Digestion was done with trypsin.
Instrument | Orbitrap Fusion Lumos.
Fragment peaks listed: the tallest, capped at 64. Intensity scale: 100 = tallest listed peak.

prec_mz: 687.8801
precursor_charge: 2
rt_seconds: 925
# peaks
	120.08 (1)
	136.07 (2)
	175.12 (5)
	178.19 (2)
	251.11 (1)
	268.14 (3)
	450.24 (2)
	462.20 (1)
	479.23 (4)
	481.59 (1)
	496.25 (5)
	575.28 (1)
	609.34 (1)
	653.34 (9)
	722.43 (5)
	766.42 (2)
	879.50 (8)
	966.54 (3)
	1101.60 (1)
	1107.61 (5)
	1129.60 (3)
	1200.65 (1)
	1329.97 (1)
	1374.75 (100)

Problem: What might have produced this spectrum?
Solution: [Gln->pyro-Glu]-QRLDLLPFYAR [0.99]

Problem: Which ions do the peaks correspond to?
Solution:
120.08 F immonium
136.07 Y immonium
175.12 y1
251.11 b2-NH3
268.14 b2
479.23 b4-NH3
496.25 b4
609.34 b5
653.34 y5
722.43 b6
766.42 y6
879.50 y7
966.54 b8
1107.61 y9
1129.60 b9
1200.65 b10
1374.75 precursor

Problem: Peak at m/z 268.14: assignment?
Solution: At m/z 268.14: b2, corresponding to the first 2 residues (QR), charge 1+.